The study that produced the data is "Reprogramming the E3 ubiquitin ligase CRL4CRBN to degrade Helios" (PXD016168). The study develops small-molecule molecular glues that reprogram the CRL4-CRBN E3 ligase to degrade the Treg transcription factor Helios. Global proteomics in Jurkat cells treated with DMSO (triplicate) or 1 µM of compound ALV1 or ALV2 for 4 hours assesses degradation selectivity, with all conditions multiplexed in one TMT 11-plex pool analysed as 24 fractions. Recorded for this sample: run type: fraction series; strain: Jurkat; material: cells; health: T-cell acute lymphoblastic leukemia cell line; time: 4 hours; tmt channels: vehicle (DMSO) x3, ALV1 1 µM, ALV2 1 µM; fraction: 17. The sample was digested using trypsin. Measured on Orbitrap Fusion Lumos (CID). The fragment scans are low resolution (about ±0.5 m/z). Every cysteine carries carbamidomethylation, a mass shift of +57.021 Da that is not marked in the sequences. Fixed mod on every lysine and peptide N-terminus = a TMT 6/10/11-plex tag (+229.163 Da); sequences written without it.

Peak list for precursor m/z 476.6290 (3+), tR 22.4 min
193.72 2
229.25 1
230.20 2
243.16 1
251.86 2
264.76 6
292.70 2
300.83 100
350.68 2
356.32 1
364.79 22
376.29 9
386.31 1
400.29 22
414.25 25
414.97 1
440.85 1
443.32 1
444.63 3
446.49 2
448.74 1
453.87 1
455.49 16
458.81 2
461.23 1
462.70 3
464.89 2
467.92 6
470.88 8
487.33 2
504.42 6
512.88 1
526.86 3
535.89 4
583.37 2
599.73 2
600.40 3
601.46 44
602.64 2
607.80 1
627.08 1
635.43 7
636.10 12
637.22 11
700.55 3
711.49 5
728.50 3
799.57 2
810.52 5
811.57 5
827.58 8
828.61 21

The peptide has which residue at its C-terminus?
Lysine, K.

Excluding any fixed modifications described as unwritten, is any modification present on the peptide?
The answer is no.

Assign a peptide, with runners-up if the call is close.
RVDQVPQK
Certainty: 99%

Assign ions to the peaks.
193.72 → b1²⁺
300.83 → b3²⁺
364.79 → b4²⁺
376.29 → y1
414.25 → b5²⁺
504.42 → y2
526.86 → b7²⁺
600.40 → b3
601.46 → y3
602.64 → y3 iso1
700.55 → y4
711.49 → b4-NH3
728.50 → b4
810.52 → b5-NH3
827.58 → b5
828.61 → y5

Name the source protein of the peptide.
Sp110 nuclear body protein (SP110, Q9HB58), residues 314 to 321.